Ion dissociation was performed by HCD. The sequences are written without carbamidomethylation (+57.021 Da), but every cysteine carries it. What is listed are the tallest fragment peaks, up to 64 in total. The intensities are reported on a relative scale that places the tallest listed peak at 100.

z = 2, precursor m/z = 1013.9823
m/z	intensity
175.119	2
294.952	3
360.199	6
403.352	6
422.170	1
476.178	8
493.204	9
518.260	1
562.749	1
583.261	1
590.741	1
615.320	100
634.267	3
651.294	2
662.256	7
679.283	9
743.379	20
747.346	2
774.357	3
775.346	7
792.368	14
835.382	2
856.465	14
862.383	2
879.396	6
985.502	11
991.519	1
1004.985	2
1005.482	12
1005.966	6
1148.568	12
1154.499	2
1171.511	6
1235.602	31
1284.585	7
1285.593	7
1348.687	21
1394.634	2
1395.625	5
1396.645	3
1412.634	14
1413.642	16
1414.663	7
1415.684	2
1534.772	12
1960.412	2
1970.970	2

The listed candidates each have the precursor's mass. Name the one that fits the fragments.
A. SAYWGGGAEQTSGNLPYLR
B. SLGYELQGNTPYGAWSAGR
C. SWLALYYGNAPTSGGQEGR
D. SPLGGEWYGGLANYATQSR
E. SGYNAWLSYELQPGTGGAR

Answer: E

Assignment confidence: 0.99
Assignments:
y1: 175.119
y4: 360.199
b4: 422.170
b5-NH3: 476.178
b5: 493.204
y7: 615.320
b6-NH3: 662.256
b6: 679.283
y8: 743.379
b7-H2O: 774.357
b7-NH3: 775.346
b7: 792.368
y9: 856.465
b8: 879.396
y10: 985.502
parent-H2O++: 1004.985
y11: 1148.568
b10: 1171.511
y12: 1235.602
b11: 1284.585
b11 M+1: 1285.593
y13: 1348.687
b12-H2O: 1394.634
b12-NH3: 1395.625
b12: 1412.634
b12 M+1: 1413.642
y14: 1534.772